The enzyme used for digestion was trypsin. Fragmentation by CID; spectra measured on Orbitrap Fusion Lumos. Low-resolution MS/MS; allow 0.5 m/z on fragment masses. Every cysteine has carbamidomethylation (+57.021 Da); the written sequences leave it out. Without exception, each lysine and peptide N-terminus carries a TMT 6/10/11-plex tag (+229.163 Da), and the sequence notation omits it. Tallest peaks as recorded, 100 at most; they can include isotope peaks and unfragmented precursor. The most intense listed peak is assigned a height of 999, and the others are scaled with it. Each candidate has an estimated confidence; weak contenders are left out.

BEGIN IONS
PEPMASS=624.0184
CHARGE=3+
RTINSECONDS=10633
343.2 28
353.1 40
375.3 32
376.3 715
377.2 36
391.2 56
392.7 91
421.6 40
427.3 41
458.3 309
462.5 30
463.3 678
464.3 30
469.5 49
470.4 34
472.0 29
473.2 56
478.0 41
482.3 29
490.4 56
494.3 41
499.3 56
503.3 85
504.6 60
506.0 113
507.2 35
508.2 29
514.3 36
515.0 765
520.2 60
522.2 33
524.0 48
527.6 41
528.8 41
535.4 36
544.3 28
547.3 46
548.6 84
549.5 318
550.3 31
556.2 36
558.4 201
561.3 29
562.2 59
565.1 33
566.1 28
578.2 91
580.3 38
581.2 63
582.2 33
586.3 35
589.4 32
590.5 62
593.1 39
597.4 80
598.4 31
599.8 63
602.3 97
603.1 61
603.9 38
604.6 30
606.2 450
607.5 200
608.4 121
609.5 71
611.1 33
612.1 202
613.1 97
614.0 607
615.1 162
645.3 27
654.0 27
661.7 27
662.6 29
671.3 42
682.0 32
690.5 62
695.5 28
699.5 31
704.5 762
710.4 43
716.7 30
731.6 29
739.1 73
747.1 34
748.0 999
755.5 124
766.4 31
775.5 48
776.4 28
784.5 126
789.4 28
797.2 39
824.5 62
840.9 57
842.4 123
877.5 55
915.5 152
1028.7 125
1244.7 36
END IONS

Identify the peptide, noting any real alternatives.
QIAELMLSEYSK
Probability: 99%

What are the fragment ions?
ion	m/z
y1	376.3
y1 iso1	377.2
b5++	392.7
b6++	458.3
y2	463.3
y2 iso1	464.3
b7-H2O++	506.0
b7++	515.0
b8-H2O++	549.5
b8++	558.4
b9-H2O++	614.0
b4	671.3
b10++	704.5
b11++	748.0
y4	755.5
b5	784.5
y5-H2O	824.5
y5	842.4
b6	915.5
b7	1028.7
b9	1244.7